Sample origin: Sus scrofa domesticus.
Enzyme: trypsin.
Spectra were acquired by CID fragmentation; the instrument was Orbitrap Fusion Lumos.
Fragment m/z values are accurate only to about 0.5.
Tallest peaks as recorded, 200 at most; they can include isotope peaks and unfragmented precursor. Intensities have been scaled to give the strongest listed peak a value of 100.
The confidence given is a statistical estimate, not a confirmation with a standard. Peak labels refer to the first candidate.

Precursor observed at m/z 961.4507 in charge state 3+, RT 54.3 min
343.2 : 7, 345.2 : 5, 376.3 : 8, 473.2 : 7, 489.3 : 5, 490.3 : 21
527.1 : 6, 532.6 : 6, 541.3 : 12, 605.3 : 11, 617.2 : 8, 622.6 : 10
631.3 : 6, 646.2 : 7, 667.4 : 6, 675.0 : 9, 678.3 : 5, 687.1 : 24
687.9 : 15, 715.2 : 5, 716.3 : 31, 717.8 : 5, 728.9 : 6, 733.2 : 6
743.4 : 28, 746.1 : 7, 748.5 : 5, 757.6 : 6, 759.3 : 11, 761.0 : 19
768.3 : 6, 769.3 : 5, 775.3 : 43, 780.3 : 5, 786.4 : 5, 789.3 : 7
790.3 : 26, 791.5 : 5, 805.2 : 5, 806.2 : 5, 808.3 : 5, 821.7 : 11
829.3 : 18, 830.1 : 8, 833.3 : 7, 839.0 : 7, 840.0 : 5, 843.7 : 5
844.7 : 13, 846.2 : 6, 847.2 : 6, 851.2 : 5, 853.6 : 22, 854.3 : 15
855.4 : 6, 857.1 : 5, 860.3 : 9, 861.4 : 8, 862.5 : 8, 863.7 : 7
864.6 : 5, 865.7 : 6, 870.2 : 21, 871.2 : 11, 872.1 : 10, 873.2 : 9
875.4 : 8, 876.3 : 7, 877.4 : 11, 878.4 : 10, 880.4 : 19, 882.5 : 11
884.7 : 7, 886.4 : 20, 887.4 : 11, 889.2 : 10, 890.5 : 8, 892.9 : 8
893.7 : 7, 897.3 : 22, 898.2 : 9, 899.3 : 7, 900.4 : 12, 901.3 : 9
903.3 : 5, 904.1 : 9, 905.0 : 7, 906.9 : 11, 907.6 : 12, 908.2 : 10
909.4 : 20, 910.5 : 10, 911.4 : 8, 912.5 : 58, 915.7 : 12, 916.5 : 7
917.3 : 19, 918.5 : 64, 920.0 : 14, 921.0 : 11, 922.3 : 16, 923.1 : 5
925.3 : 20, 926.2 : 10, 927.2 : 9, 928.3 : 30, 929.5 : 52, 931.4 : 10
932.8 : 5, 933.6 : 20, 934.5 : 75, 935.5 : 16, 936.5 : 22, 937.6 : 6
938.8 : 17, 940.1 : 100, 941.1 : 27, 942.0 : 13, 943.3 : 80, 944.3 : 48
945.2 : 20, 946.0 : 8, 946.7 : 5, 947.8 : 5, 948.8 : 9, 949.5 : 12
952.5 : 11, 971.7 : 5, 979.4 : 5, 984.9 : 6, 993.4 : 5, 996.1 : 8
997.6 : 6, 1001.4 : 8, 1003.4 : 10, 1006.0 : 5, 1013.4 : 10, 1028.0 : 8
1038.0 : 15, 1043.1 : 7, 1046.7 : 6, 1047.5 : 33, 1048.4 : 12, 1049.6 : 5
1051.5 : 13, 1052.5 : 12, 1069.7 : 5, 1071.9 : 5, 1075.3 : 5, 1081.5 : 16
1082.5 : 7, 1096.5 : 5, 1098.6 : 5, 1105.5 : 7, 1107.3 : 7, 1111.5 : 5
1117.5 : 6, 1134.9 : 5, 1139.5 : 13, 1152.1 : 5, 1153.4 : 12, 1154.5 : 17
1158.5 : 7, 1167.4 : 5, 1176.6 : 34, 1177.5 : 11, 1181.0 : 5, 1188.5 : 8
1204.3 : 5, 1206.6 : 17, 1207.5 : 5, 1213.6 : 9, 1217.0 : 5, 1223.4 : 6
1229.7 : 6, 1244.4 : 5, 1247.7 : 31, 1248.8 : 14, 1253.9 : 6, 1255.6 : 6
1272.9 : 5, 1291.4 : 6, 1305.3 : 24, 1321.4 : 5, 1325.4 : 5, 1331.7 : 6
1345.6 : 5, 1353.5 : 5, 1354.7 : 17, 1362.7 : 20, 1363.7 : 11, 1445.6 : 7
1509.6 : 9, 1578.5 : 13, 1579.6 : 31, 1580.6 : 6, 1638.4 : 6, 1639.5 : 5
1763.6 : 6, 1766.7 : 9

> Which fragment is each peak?
y5 at 605.3, y7 at 790.3, y8 at 877.4, y9 at 934.5, y10 at 1047.5, y11 at 1176.6, y13 at 1362.7, y14 at 1509.6, b5 at 829.3, b7 at 1081.5, b7²⁺ at 541.3, b10²⁺ at 761.0, b11²⁺ at 789.3, b12²⁺ at 854.3, b13²⁺ at 918.5, b15²⁺ at 1003.4, b18²⁺ at 1139.5, b21²⁺ at 1305.3, b22²⁺ at 1354.7, y6-NH3 at 716.3, b13-H2O²⁺ at 909.4, b16-H2O²⁺ at 1038.0, b5 iso1 at 830.1, y9 iso1 at 935.5, y10 iso1 at 1048.4, b7 iso1 at 1082.5, y11 iso1 at 1177.5, y13 iso1 at 1363.7

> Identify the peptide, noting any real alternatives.
#1 (+229.16)-QENVEDHYEM(+15.99)GEELGSGQFAIVR - secure

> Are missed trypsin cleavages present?
No site was missed.

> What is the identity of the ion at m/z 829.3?
m/z 829.3 is identified as b5, representing the first 5 residues (QENVE), charge 1+.